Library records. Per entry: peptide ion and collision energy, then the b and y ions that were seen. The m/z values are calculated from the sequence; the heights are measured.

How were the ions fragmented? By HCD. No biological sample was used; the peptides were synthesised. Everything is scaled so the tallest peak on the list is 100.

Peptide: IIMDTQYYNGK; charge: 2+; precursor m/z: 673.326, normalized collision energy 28
(147.113;5) <y1>
(204.134;5) <y2>
(227.175;34) <b2>
(318.177;12) <y3>
(358.216;2) <b3>
(481.241;16) <y4>
(560.242;2) <y9 2+>
(616.784;2) <y10 2+>
(644.304;15) <y5>
(772.362;7) <y6>
(873.410;19) <y7>
(988.437;31) <y8>
(1119.478;100) <y9>
(1232.562;10) <y10>

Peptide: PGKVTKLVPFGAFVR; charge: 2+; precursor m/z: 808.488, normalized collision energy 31
(155.081;4) <b2>
(175.119;11) <y1>
(274.187;2) <y2>
(283.176;47) <b3>
(382.245;59) <b4>
(421.256;2) <y3>
(483.293;18) <b5>
(549.314;3) <y5>
(611.388;16) <b6>
(724.472;20) <b7>
(731.451;5) <y13 2+>
(759.961;5) <y14 2+>
(793.436;100) <y7>
(823.540;30) <b8>
(892.504;46) <y8>
(1005.588;45) <y9>
(1133.683;21) <y10>
(1234.731;41) <y11>
(1333.799;12) <y12>

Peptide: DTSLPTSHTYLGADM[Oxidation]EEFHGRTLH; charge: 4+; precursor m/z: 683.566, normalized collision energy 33
(156.077;100) <y1>
(217.082;44) <b2>
(269.161;6) <y2>
(292.169;2) <y5 2+>
(304.114;16) <b3>
(360.699;18) <y6 2+>
(370.208;3) <y3>
(417.198;3) <b4>
(434.233;12) <y7 2+>
(498.754;6) <y8 2+>
(526.310;3) <y4>
(563.275;4) <y9 2+>
(583.331;32) <y5>
(636.793;11) <y10 2+>
(637.307;9) <b12 2+>
(677.311;10) <y17 3+>
(694.307;7) <y11 2+>
(706.322;9) <y18 3+>
(720.390;21) <y6>
(729.825;4) <y12 2+>
(740.004;8) <y19 3+>
(758.336;28) <y13 2+>
(772.355;65) <y20 3+>
(810.050;6) <y21 3+>
(814.878;13) <y14 2+>
(839.061;5) <y22 3+>
(839.389;9) <b8>
(867.458;12) <y7>
(896.410;12) <y15 2+>
(940.437;2) <b9>
(946.933;12) <y16 2+>
(996.501;5) <y8>
(1015.463;5) <y17 2+>
(1058.979;4) <y18 2+>
(1109.503;3) <y19 2+>
(1125.544;3) <y9>
(1158.029;4) <y20 2+>